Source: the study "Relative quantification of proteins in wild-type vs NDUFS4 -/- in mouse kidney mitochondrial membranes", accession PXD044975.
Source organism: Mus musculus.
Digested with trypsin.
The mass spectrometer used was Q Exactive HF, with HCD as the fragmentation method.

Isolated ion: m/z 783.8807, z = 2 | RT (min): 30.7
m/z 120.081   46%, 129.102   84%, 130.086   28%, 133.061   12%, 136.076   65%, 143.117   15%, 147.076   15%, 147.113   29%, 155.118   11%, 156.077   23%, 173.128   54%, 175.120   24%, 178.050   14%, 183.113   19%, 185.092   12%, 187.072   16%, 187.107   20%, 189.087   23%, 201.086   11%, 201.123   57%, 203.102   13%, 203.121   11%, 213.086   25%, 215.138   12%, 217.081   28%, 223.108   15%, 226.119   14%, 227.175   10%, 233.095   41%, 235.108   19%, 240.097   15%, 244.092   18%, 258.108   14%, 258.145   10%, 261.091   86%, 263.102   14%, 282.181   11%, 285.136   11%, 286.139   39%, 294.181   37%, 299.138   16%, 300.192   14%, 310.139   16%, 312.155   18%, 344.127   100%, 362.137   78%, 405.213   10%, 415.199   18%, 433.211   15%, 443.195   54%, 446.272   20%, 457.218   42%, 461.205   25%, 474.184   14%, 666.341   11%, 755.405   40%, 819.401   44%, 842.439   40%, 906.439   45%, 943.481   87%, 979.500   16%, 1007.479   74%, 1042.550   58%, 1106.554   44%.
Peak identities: 175.120 = y1, 233.095 = a2, 261.091 = b2, 282.181 = int(TVV-H2O), 286.139 = int(TSP), 300.192 = int(TVV), 344.127 = b3-H2O, 362.137 = b3, 433.211 = a4, 443.195 = b4-H2O, 446.272 = y4, 461.205 = b4, 755.405 = y7-CH4SO, 819.401 = y7, 842.439 = y8-CH4SO, 906.439 = y8, 943.481 = y9-CH4SO, 1007.479 = y9, 1042.550 = y10-CH4SO, 1106.554 = y10
Peptide: METVVTSPM(+15.99)EGTIR (0.99)
PTMs: oxidation on M9
Formula: C64H111N17O24S2
Mass error: +2.5 ppm